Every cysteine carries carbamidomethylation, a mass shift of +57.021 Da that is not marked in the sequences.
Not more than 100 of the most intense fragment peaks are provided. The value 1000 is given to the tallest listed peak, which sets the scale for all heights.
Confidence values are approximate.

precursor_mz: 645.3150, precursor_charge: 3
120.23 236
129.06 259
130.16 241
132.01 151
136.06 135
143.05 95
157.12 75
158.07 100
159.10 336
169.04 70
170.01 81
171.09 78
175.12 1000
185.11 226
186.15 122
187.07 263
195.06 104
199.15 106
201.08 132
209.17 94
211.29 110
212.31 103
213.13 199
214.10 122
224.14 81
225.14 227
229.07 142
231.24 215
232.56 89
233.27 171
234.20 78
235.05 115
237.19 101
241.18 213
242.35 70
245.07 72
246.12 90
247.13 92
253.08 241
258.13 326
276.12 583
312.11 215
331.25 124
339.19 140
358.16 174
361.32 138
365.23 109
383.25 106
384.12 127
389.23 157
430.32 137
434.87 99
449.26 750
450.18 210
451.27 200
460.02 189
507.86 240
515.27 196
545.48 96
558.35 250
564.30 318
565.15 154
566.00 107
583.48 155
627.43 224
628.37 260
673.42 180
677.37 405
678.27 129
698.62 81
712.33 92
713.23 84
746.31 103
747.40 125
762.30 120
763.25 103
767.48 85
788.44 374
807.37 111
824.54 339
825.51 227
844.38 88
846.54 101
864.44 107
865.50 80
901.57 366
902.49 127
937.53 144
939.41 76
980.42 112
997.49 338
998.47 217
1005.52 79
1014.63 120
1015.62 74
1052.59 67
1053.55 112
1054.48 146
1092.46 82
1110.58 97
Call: WVDHGTSVDLFLDHHR
Confidence in the match: 99%
Alternative assignments: n/a
Molecular formula: C87H124N26O25
Calculated monoisotopic mass: 1932.9231 Da
Error: +0.0 ppm
Explained intensity: 35%
Bonds covered: 9 of 15
Precursor neutral mass: 1932.923 Da
Peak labels: 175.12 y1; 312.11 y2; 449.26 y3; 564.30 y4; 677.37 y5; 824.54 y6; 937.53 y7; 1052.59 y8; 767.48 y13++; 997.49 b9; 1110.58 b10; 158.07 y1-NH3; 807.37 y6-NH3; 383.25 b3-H2O; 864.44 b8-H2O; 258.13 a2; 120.23 immonium F; 159.10 immonium W; 450.18 y3 iso1; 565.15 y4 iso1; 678.27 y5 iso1; 825.51 y6 iso1; 998.47 b9 iso1

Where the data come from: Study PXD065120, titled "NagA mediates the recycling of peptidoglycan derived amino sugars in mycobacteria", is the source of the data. Sample origin: Mycolicibacterium smegmatis. Sample details: material: whole cells; medium: Middlebrook 7H9; time: mid-exponential phase (OD600 0.8); genotype: nagA deletion mutant. Proteins were digested with trypsin. The mass spectrometer used for acquisition was Orbitrap Fusion. Fragments were measured at unit resolution, so match them within 0.5 m/z.